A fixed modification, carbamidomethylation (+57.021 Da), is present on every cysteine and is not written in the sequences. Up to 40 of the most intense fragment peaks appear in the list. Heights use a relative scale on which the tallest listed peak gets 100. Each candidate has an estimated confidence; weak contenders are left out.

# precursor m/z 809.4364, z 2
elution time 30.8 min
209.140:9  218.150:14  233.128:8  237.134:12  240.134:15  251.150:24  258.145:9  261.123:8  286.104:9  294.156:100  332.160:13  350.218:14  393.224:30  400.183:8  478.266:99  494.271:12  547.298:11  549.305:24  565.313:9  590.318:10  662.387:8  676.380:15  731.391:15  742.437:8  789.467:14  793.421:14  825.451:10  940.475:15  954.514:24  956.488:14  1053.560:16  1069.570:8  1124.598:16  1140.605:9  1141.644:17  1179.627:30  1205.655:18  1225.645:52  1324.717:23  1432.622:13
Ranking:
1) (carb)-LHVTALDYLAPYAK	99%
Modified residues: carbamylation on the N-terminus; Chemical formula: C76H116N18O21; Calculated monoisotopic mass: 1616.8562 Da; Precursor mass error: +1.2 ppm; Cleavages seen: 11 of 13; Measured neutral mass: 1616.858 Da
Peak assignments:
209.140:9 [internal HV-CO]  218.150:14 [y(2)]  233.128:8 [internal PY-CO]  237.134:12 [internal HV]  240.134:15 [?]  251.150:24 [?]  258.145:9 [?]  261.123:8 [internal PY]  286.104:9 [?]  294.156:100 [b(2)]  332.160:13 [internal APY]  350.218:14 [?]  393.224:30 [b(3)]  400.183:8 [?]  478.266:99 [y(4)]  494.271:12 [b(4)]  547.298:11 [b(5)-H2O]  549.305:24 [y(5)]  565.313:9 [b(5)]  590.318:10 [?]  662.387:8 [y(6)]  676.380:15 [?]  731.391:15 [y(13)^2]  742.437:8 [?]  789.467:14 [?]  793.421:14 [b(7)]  825.451:10 [y(7)]  940.475:15 [y(8)]  954.514:24 [?]  956.488:14 [b(8)]  1053.560:16 [y(9)]  1069.570:8 [b(9)]  1124.598:16 [y(10)]  1140.605:9 [b(10)]  1141.644:17 [?]  1179.627:30 [?]  1205.655:18 [?]  1225.645:52 [y(11)]  1324.717:23 [y(12)]  1432.622:13 [?]

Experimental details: Organism of origin: Homo sapiens. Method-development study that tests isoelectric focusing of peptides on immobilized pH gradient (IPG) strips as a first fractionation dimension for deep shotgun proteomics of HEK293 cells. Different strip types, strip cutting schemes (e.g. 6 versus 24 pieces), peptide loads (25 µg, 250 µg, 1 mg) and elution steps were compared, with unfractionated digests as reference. Enzyme used for proteolysis: trypsin. Precursors were fragmented using HCD.